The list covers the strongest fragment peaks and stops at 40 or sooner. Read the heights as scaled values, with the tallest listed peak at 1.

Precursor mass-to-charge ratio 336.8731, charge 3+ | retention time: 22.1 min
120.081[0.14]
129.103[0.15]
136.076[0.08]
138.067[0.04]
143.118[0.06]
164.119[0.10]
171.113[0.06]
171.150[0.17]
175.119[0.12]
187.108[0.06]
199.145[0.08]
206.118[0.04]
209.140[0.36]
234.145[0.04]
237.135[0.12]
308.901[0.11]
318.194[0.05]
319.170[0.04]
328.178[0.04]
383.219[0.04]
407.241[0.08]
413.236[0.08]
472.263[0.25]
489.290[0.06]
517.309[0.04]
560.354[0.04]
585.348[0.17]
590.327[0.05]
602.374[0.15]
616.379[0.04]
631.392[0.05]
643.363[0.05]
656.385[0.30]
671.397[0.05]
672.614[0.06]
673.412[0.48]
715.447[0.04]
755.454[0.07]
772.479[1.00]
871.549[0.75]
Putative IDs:
1) HVVAIGRTR: secure, 99%
Molecular formula: C43H77N17O11
Calculated monoisotopic mass: 1007.5988 Da
Error: -1.4 ppm
Matched intensity: 76%
Protein: Serine protease FAM111B (FAM111B, Q6SJ93)
Protein positions: 187-195
Precursor neutral mass: 1007.597 Da
Order taken from the database: G6-T8
Ions assigned: internal-VA-CO = 143.118 | internal-VA = 171.113 | internal-VV-CO = 171.150 | y1+ = 175.119 | internal-VV = 199.145 | a2+ = 209.140 | b2+ = 237.135 | b3-H2O+ = 318.194 | b4+ = 407.241 | y4-NH3+ = 472.263 | y4+ = 489.290 | y5-NH3+ = 585.348 | y5+ = 602.374 | y6-NH3+ = 656.385 | y6+ = 673.412 | y7-NH3+ = 755.454 | y7+ = 772.479 | y8+ = 871.549

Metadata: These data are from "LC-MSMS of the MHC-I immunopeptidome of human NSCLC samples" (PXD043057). The analysed material came from Homo sapiens. Sample conditions: material: lung tumor tissue; clinical group: non-small cell lung carcinoma; extract: MHC class I immunoprecipitation (W6/32), eluted peptides. Protease: none. MS used: orbitrap.